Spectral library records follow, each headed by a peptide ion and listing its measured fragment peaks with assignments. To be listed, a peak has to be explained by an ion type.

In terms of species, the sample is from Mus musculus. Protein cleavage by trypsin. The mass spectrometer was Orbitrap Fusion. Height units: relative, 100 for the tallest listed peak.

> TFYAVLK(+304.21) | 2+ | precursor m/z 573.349
120.0811 <10> <immonium F>
136.0761 <42> <immonium Y>
143.1183 <3> <int AV-CO>
171.1133 <2> <int AV>
207.1134 <16> <int YA-CO>
221.1291 <100> <a2>
231.1136 <1> <b2-H2O>
235.1084 <27> <int YA>
249.1242 <58> <b2>
283.1451 <6> <int FY-CO>
305.2155 <5> <cleaved tag>
311.1401 <7> <int FY>
334.1772 <4> <int YAV>
382.1774 <4> <int FYA>
394.1774 <6> <b3-H2O>
412.1881 <24> <b3>
451.3214 <60> <y1>
455.2303 <2> <a4>
465.2148 <3> <b4-H2O>
483.2254 <6> <b4>
564.4057 <61> <y2>
663.4742 <22> <y3>
734.5112 <15> <y4>
897.5745 <5> <y5>
Assignment confidence: 98%

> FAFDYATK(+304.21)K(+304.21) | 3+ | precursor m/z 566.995
120.0811 <100> <immonium F>
136.0761 <16> <immonium Y>
191.1185 <41> <a2>
207.1135 <2> <int YA-CO>
219.1135 <26> <b2>
235.1085 <7> <int YA>
251.1035 <6> <int DY-CO>
263.1037 <11> <int FD>
279.0985 <4> <int DY>
305.2156 <9> <cleaved tag>
334.1411 <8> <int AFD>
350.1360 <2> <int DYA>
366.1824 <2> <b3>
426.1678 <3> <int FDY>
442.3163 <10> <y2²⁺>
451.3218 <21> <y1>
481.2107 <2> <b4>
492.8405 <18> <y3²⁺>
497.2040 <2> <int AFDY>
519.3541 <2> <y4-H2O²⁺>
528.3593 <17> <y4²⁺>
609.8915 <10> <y5²⁺>
658.4025 <1> <y6-H2O²⁺>
667.4047 <7> <y6²⁺>
740.9393 <3> <y7²⁺>
768.4573 <1> <int YATK(+304.21)>
Assignment confidence: 99%

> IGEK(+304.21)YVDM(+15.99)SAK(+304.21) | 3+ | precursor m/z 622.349
136.0760 <100> <immonium Y>
143.1182 <6> <a2>
171.1132 <19> <b2>
300.1559 <9> <b3>
305.2155 <52> <cleaved tag>
378.1677 <10> <int YVD>
451.3216 <64> <y1>
522.3592 <47> <y2>
591.3828 <15> <y3-H2O>
609.3908 <44> <y3>
619.3752 <93> <int GEK(+304.21)>
692.4290 <29> <y4-CH4SO>
732.4604 <26> <b4>
782.4399 <34> <int GEK(+304.21)Y>
807.4561 <48> <y5-CH4SO>
871.4521 <21> <y5>
895.5233 <11> <b5>
Assignment confidence: 99%

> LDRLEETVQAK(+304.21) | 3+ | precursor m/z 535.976
305.2156 <14> <cleaved tag>
385.2207 <16> <b3>
451.3217 <89> <y1>
522.3591 <100> <y2>
627.3488 <26> <b5>
633.3909 <41> <y3-NH3>
650.4184 <35> <y3>
728.3950 <24> <a6>
756.3915 <52> <b6>
829.4441 <45> <a7>
839.4286 <77> <b7-H2O>
857.4388 <62> <b7>
928.5118 <44> <a8>
956.5097 <14> <b8>
Assignment confidence: 99%